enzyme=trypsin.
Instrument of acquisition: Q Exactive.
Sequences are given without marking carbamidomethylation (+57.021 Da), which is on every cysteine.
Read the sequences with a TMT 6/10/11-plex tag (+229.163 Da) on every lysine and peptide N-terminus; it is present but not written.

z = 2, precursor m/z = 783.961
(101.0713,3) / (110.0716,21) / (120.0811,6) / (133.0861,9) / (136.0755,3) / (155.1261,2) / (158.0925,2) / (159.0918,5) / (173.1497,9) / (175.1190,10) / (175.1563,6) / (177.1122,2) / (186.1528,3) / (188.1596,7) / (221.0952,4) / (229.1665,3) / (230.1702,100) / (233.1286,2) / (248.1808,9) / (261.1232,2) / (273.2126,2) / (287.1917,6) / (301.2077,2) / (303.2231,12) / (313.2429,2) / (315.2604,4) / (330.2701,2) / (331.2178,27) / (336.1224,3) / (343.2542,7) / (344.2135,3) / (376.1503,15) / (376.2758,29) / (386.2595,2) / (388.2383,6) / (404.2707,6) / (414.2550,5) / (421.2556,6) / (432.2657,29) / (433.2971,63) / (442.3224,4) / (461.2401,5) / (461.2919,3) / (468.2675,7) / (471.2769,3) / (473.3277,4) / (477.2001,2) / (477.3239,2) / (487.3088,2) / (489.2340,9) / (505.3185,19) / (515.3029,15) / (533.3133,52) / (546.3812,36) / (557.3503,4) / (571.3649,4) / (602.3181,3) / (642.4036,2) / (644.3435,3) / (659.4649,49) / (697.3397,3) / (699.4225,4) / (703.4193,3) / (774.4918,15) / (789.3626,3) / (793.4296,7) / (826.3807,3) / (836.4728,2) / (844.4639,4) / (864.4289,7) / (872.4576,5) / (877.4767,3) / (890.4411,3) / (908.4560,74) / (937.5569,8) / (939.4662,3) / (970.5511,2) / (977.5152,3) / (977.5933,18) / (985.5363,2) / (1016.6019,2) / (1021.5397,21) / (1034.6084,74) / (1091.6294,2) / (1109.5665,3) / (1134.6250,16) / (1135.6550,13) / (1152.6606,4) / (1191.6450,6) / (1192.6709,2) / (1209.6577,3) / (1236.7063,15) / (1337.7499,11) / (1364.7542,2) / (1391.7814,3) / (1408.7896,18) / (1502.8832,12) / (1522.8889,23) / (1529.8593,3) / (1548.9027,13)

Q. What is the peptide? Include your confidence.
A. TTTPYDIIGK
Match confidence: 0.99

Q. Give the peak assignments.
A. 136.0755 = immonium Y; 230.1702 = intact tag; 233.1286 = int PY-28; 261.1232 = int PY; 303.2231 = a(1); 331.2178 = b(1); 376.1503 = int PYD; 376.2758 = y(1); 404.2707 = a(2); 414.2550 = b(2)-18; 432.2657 = b(2); 433.2971 = y(2); 477.2001 = int TPYD; 489.2340 = int PYDI; 505.3185 = a(3); 515.3029 = b(3)-18; 533.3133 = b(3); 546.3812 = y(3); 602.3181 = int PYDII; 659.4649 = y(4); 774.4918 = y(5); 793.4296 = b(5); 890.4411 = b(6)-18; 908.4560 = b(6); 937.5569 = y(6); 1016.6019 = y(7)-18; 1021.5397 = b(7); 1034.6084 = y(7); 1134.6250 = b(8); 1135.6550 = y(8); 1191.6450 = b(9); 1236.7063 = y(9)

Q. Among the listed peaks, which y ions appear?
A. y1, y2, y3, y4, y5, y6, y7, y8 and y9.

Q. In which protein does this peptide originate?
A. Globin (QU38_11625, A0AA40JM83), residues 2 to 11 (not unique: other genes encoding it, 2).